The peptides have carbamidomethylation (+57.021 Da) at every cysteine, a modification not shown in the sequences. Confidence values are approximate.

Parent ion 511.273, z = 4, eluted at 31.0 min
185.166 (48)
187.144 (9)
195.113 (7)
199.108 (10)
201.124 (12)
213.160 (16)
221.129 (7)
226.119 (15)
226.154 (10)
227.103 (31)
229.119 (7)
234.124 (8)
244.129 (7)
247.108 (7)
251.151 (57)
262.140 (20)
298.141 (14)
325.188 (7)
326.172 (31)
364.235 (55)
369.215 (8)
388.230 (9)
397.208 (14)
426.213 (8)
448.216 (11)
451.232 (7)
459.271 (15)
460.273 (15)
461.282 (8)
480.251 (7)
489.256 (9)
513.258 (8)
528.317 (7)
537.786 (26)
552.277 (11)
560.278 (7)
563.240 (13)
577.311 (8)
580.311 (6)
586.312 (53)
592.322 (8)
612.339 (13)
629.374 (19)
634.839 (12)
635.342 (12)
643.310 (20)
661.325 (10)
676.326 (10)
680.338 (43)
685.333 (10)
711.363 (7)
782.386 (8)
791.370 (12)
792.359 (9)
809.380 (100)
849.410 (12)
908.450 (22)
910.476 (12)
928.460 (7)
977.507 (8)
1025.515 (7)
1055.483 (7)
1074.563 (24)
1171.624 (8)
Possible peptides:
- APQ[Deamidated]VYTIPPPKEQMAKDK: 90%
Modifications: deamidation on Q3; Formula: C92H148N22O28S; Share of listed intensity explained: 33%; Bonds covered: 11 of 17; Order not fixed by the main ion series: A1-Q3, E12-Q13, M14-K16, D17-K18
Labelled peaks: 244.129 = y2-H2O, 262.140 = y2, 298.141 = b3, 326.172 = int PQ[Deamidated]V, 369.215 = a4, 397.208 = b4, 480.251 = y8-H2O++, 489.256 = y8++, 537.786 = y9++, 560.278 = b5, 577.311 = y10-H2O++, 580.311 = int PPKEQ, 586.312 = y10++, 592.322 = y5, 634.839 = y11++, 635.342 = y11++ isotope, 643.310 = b6-H2O, 661.325 = b6, 685.333 = int PKEQMA, 782.386 = b14-H2O++, 849.410 = y7, 977.507 = y8, 1074.563 = y9, 1171.624 = y10

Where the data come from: The digest was prepared with trypsin. Acquisition: HCD on Q Exactive.